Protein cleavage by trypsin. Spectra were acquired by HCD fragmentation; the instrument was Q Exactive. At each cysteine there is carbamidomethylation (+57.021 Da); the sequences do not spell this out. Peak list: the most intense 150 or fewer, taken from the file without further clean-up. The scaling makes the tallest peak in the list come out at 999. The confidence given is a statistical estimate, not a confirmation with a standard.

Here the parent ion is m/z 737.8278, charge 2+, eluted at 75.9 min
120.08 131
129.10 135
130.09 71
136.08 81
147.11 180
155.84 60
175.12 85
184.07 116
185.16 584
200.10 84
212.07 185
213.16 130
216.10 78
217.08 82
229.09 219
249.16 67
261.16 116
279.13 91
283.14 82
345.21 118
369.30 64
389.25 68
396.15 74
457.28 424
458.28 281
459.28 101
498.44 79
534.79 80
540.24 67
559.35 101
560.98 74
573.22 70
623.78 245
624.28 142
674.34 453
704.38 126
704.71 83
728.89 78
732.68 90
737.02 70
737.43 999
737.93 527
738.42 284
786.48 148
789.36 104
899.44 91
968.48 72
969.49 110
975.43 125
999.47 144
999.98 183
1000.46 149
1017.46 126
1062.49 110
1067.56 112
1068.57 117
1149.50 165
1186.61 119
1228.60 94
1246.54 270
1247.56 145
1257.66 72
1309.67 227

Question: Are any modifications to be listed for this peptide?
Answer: None to report.

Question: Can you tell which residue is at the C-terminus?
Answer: K, that is, lysine.

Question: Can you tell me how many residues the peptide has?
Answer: 13 amino acid residues.

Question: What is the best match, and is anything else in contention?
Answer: NNPSSWDPSDDIK, probability 99%

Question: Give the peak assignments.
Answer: 147.11 -> y1, 674.34 -> y6, 789.36 -> y7, 1149.50 -> y10, 623.78 -> y11^2+, 229.09 -> b2, 129.10 -> y1-H2O, 130.09 -> y1-NH3, 212.07 -> b2-NH3, 396.15 -> b4-NH3, 624.28 -> y11^2+ isotope

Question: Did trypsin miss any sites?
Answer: No missed cleavages.

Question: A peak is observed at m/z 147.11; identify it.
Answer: The m/z 147.11 peak is y1, meaning the last residue (K), charge 1+.